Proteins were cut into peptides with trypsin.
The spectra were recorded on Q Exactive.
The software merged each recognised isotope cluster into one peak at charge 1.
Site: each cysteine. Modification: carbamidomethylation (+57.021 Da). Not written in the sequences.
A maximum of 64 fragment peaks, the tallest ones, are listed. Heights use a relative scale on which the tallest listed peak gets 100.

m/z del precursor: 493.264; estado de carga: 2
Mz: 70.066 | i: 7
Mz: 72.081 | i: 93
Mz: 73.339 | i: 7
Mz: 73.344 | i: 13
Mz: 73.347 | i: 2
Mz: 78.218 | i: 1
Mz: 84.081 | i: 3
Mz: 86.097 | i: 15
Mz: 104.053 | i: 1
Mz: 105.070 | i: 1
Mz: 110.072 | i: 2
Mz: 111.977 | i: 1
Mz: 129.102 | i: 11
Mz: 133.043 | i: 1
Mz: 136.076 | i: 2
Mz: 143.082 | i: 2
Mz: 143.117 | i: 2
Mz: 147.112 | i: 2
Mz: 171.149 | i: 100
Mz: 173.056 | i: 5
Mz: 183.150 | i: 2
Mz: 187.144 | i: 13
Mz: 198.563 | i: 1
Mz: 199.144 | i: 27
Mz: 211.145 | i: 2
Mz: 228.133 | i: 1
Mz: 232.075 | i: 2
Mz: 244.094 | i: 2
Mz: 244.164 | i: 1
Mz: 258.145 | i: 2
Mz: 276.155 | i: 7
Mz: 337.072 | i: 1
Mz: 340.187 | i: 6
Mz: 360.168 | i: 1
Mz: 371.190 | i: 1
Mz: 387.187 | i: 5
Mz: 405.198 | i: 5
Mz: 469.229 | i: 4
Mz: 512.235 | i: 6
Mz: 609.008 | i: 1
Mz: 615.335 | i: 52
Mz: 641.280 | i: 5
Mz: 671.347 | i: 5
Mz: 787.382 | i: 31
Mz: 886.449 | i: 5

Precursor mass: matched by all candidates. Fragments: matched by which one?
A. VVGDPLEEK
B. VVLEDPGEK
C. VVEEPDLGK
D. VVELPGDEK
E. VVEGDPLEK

Answer: A
Ion types: b and y; matched: 8 for A, 5 for B, 4 for C, 5 for D and 5 for E.

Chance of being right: 99%
Peak annotations: y1 (147.112), y2 (276.155), y3 (405.198), y5 (615.335), y7 (787.382), y8 (886.449), b2 (199.144), b4 (371.190), y1-H2O (129.102), y2-H2O (258.145), y3-H2O (387.187), a2 (171.149), int GD (173.056), int PL-CO (183.150), int PL (211.145), int PLE (340.187), int PLEE (469.229), immonium P (70.066), immonium V (72.081), immonium K-NH3 (84.081), immonium L/I (86.097)